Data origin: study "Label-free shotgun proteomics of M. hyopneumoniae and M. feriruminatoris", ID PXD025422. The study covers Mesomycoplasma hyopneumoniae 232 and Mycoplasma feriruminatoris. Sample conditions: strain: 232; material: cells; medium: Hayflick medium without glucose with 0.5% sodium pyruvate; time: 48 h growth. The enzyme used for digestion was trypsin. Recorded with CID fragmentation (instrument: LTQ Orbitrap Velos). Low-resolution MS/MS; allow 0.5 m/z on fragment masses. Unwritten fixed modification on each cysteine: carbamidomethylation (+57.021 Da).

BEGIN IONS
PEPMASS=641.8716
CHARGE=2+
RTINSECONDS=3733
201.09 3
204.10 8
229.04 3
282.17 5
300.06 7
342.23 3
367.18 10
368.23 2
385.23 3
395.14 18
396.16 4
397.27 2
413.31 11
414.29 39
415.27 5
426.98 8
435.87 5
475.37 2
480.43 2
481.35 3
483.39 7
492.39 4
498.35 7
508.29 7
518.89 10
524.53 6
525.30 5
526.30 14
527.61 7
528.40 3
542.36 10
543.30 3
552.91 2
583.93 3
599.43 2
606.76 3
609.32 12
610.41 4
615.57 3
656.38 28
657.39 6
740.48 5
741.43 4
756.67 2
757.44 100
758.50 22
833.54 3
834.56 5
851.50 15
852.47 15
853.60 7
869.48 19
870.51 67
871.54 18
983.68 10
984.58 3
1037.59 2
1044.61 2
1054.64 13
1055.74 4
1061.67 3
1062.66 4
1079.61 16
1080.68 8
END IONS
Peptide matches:
  EVALLTNQPIGK - secure, 99%
Modified residues: none
Elemental formula: C57H99N15O18
Calculated monoisotopic mass: 1281.7293 Da
Precursor error: -0.5 ppm
Matched intensity: 85%
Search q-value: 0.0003
Precursor neutral mass: 1281.729 Da
What each peak is:
204.10 y2
414.29 y4
542.36 y5
656.38 y6
757.44 y7
870.51 y8
983.68 y9
492.39 y9(2+)
1054.64 y10
229.04 b2
413.31 b4
526.30 b5
741.43 b7
869.48 b8
1079.61 b10
740.48 y7-NH3
426.98 y8-H2O(2+)
1037.59 y10-NH3
518.89 y10-H2O(2+)
282.17 b3-H2O
395.14 b4-H2O
508.29 b5-H2O
609.32 b6-H2O
851.50 b8-H2O
1061.67 b10-H2O
1062.66 b10-NH3
201.09 a2
385.23 a4
498.35 a5
599.43 a6
852.47 b8-NH3 or y8-H2O
396.16 b4-H2O isotope
415.27 y4 isotope
543.30 y5 isotope
610.41 b6-H2O isotope
657.39 y6 isotope
758.50 y7 isotope
871.54 y8 isotope
984.58 y9 isotope
1055.74 y10 isotope
1080.68 b10 isotope